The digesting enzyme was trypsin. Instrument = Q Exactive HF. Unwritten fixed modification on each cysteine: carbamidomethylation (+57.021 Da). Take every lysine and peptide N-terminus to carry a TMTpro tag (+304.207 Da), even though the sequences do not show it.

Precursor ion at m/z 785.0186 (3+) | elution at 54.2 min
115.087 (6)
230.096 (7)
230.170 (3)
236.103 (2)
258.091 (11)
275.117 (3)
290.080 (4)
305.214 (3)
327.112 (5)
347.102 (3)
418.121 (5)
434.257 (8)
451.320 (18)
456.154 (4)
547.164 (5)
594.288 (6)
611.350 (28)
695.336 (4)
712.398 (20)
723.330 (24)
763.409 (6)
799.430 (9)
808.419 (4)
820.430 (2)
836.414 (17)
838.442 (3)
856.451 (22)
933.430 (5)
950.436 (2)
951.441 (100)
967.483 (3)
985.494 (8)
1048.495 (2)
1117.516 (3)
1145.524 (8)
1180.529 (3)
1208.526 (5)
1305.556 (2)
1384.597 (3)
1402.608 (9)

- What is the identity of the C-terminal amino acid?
  That is lysine (K).

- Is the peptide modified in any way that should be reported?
  Negative.

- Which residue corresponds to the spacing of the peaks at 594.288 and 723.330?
  The difference is 129.042, which corresponds to glutamate (E), residue mass 129.043.

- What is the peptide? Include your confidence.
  {"ECELDPCCEGSTCK": "99%"}

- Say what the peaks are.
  [(230.10, "int(PC-CO)"), (258.09, "int(PC)"), (290.08, "int(CE)"), (305.21, "whole tag"), (347.10, "int(CEG)"), (418.12, "int(PCC)"), (434.26, "b1+"), (451.32, "y1+"), (547.16, "int(PCCE)"), (594.29, "b2+"), (611.35, "y2+"), (695.34, "a3+"), (712.40, "y3+"), (723.33, "b3+"), (799.43, "y4+"), (808.42, "a4+"), (836.41, "b4+"), (838.44, "y5-H2O+"), (856.45, "y5+"), (933.43, "b5-H2O+"), (951.44, "b5+"), (967.48, "y6-H2O+"), (985.49, "y6+"), (1048.50, "b6+"), (1145.52, "y7+"), (1180.53, "a7+"), (1208.53, "b7+"), (1305.56, "y8+"), (1384.60, "y9-H2O+"), (1402.61, "y9+")]

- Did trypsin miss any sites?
  No site was missed.

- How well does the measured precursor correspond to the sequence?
  We calculate m/z 785.0190, so the error is -0.5 ppm.